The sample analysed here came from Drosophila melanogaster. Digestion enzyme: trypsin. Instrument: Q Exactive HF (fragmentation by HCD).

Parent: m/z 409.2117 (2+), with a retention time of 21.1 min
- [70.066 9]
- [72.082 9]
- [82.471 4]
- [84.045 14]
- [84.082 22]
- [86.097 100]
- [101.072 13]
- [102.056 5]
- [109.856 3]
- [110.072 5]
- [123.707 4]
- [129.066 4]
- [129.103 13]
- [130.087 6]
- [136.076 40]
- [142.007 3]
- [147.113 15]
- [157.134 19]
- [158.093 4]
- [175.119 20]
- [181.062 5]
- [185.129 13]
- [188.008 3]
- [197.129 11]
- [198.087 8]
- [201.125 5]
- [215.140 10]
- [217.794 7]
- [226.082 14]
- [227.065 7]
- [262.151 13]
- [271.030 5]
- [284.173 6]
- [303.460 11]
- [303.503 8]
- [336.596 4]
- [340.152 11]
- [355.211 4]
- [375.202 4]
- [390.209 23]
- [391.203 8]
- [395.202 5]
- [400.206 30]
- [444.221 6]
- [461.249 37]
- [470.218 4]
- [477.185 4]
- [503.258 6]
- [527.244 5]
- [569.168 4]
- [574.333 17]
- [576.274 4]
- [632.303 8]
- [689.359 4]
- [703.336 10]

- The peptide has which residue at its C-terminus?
  That is arginine (R).

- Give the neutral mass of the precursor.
  816.409 Da, found by subtracting 1.00728 from the m/z and multiplying the difference by 2.

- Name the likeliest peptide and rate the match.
  QDLAQSR
Probability: 99%
Could also be: none

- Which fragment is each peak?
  [(175.119, "y1"), (262.151, "y2"), (390.209, "y3"), (461.249, "y4"), (574.333, "y5"), (689.359, "y6"), (158.093, "y1-NH3"), (444.221, "y4-NH3"), (226.082, "b2-H2O"), (227.065, "b2-NH3"), (340.152, "b3-NH3"), (101.072, "a1"), (400.206, "p-H2O 2+"), (157.134, "LA-CO internal"), (185.129, "LA internal"), (84.045, "immonium Q-NH3"), (86.097, "immonium L/I")]